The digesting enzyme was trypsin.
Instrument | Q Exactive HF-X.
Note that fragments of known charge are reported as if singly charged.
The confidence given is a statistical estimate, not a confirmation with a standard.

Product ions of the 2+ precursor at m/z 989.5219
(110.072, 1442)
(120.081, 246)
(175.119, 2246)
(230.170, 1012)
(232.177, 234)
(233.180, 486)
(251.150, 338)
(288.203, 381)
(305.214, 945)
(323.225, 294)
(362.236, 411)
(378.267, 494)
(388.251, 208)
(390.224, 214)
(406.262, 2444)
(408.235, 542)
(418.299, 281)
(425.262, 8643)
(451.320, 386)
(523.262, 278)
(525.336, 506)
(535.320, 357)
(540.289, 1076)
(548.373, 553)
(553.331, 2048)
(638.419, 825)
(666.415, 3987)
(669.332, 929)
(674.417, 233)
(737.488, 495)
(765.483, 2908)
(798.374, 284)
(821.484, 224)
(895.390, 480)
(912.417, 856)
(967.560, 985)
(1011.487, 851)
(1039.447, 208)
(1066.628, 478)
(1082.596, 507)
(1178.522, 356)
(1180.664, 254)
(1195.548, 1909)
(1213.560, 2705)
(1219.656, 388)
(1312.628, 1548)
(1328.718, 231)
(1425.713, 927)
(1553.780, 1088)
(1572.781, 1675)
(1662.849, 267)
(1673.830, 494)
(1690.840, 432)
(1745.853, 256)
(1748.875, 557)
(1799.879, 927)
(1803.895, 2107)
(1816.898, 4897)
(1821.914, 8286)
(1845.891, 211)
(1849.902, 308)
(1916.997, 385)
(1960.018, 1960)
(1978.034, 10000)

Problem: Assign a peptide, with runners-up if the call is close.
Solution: [TMTpro]-TFLVW[Oxidation]VNEEDHLR [fairly confident, 90%]

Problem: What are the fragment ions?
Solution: 175.119 (y1) | 288.203 (y2) | 425.262 (y3) | 540.289 (y4) | 669.332 (y5) | 798.374 (y6) | 912.417 (y7) | 1011.487 (y8) | 1213.560 (y9) | 1312.628 (y10) | 1425.713 (y11) | 1572.781 (y12) | 406.262 (b1) | 553.331 (b2) | 666.415 (b3) | 765.483 (b4) | 967.560 (b5) | 1066.628 (b6) | 1180.664 (b7) | 1553.780 (b10) | 1690.840 (b11) | 408.235 (y3-NH3) | 523.262 (y4-NH3) | 895.390 (y7-NH3) | 1195.548 (y9-H2O) | 535.320 (b2-H2O) | 378.267 (a1) | 525.336 (a2) | 638.419 (a3) | 737.488 (a4) | 1662.849 (a11) | 1978.034 (parent) | 251.150 (int HL) | 110.072 (immonium H) | 120.081 (immonium F) | 305.214 (tag ion)